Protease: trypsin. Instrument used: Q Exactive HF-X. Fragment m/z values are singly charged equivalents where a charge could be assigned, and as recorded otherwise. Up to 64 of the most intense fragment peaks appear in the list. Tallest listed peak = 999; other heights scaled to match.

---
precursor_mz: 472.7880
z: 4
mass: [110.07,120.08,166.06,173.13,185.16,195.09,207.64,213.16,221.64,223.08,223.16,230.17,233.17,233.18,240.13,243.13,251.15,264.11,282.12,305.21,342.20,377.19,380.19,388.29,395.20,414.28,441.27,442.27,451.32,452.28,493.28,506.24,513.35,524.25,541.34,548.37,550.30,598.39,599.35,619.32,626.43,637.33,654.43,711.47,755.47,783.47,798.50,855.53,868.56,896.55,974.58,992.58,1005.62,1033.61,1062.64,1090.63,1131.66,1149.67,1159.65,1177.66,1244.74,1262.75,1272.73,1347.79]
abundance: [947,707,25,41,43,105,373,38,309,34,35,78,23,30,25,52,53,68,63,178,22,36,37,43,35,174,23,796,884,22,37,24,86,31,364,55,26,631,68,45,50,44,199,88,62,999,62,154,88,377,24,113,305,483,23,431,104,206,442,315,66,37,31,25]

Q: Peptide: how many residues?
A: Residues: 11.

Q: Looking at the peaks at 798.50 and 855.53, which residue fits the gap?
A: The match is glycine (G): gap 57.03, residue mass 57.02.

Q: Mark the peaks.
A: imm(H) (110.07), imm(F) (120.08), int VL-CO (185.16), int HG (195.09), int VL (213.16), b1²⁺ (221.64), int IH-CO (223.16), int LE (243.13), int IH (251.15), int HGS-H2O (264.11), int HGS (282.12), tag ion (305.21), int VLE (342.20), int EIH (380.19), int IHGS (395.20), a1 (414.28), b1 (442.27), y1 (451.32), int LEIH (493.28), a2 (513.35), b2 (541.34), y2 (598.39), a3 (626.43), b3 (654.43), y3 (711.47), a4 (755.47), b4 (783.47), y4 (798.50), y5 (855.53), a5 (868.56), b5 (896.55), y6-H2O (974.58), y6 (992.58), a6 (1005.62), b6 (1033.61), a7 (1062.64), b7 (1090.63), a8 (1149.67), b8-H2O (1159.65), b8 (1177.66), b9-H2O (1272.73), y9 (1347.79)

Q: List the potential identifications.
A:
1. [TMTpro]-HVLEIHGSLFK[TMTpro] [firm]

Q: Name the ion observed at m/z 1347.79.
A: What appears at m/z 1347.79 is y9, namely the last 9 residues (LEIHGSLFK), charge 1+.